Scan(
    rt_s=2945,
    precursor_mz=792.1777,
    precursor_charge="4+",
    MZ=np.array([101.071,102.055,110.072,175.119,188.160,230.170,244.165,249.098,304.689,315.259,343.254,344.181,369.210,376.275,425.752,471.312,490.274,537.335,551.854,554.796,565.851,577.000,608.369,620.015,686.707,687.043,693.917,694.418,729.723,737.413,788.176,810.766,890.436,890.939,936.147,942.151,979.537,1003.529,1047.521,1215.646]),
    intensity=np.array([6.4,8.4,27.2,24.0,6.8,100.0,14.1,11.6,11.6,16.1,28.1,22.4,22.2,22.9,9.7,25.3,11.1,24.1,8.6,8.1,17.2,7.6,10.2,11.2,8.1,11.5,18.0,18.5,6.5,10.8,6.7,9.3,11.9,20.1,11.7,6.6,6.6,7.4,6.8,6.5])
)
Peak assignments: 175.12 is y1 +R, 537.34 is y7(2+), 693.92 is y10(2+) +IAE, 577.00 is y13(3+) +RAD, 620.02 is y14(3+) +E, 686.71 is y16(3+) +AE, 729.72 is y17(3+) +E, 343.25 is b1 +(+229.16)-I, 471.31 is b2 +Q, 608.37 is b3 +H, 304.69 is b3(2+), 737.41 is b4 +E, 369.21 is b4(2+), 425.75 is b5(2+) +L, 979.54 is b6 +E, 490.27 is b6(2+), 554.80 is b7(2+) +E, 890.44 is b13(2+), 315.26 is a1, 101.07 is imm. Q, 102.06 is imm. E, 110.07 is imm. H, 230.17 is cleaved tag, 687.04 is y16(3+) 13C, 694.42 is y10(2+) 13C, 890.94 is b13(2+) 13C
Peptide: (+229.16)-IQHELEEAEERADIAESQVNK(+229.16)LR
Certainty: 50%
Other possibilities: (+229.16)-LQHELEEAEERADIAESQVNK(+229.16)LR (prob. 50%)
These differ only by I and L, which have the same mass.

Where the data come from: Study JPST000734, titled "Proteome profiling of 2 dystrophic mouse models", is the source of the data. Species: Mus musculus. Sample conditions: strain: C57BL/6 background; material: tibialis anterior muscle; health: mixed: healthy and Duchenne muscular dystrophy models; multiplexed genotypes: wild type, mdx, mdx52 (3 mice each); fraction: IEF fraction 57. Cleavage enzyme: trypsin. The instrument was Q Exactive, and the fragmentation method was HCD.